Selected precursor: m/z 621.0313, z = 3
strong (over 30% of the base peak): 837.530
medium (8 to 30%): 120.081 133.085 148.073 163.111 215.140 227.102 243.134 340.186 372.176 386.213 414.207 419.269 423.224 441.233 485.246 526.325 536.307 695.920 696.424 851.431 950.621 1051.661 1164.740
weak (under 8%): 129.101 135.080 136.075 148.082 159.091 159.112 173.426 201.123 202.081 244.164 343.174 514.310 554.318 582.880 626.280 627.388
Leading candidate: IEEVPELTLPIIKPNR
How sure: 0.99
Chemical formula: C85H145N21O25
Monoisotopic mass: 1860.0720 Da
Intensity explained: 65%
Cleavages seen: 10 of 15
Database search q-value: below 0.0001
Protein: PR domain zinc finger protein 10 (PRDM10, Q9NQV6)
Taxon: Homo sapiens
Measured neutral mass: 1860.072 Da
Order not fixed by the main ion series: I1-E2, P5-E6, P10-I11, P14-R16
Explained peaks: y3 at 386.213; y4 at 514.310; y5 at 627.388; y7 at 837.530; y7²⁺ at 419.269; y8 at 950.621; y9 at 1051.661; y9²⁺ at 526.325; y10 at 1164.740; y10²⁺ at 582.880; y12²⁺ at 695.920; b2 at 243.134; b3 at 372.176; a2 at 215.140; internal-PE at 227.102; internal-PEL at 340.186; internal-PELT at 441.233; internal-PELTL at 554.318; y12²⁺ iso1 at 696.424

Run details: The sample originates from Homo sapiens. The study asks how the antiviral protein viperin affects cholesterol biosynthesis and which proteins it binds. FLAG-tagged viperin or empty vector was expressed in HEK293T cells, and anti-FLAG immunoprecipitates were analysed by label-free proteomics in triplicate to define the viperin interactome. Conditions of this sample: strain: HEK293T; material: cells; genotype: 3x-FLAG empty vector; treatment: anti-FLAG pull-down; extract: anti-FLAG immunoprecipitation. Digestion enzyme: trypsin. Spectra were acquired by HCD fragmentation; the instrument was Orbitrap Fusion.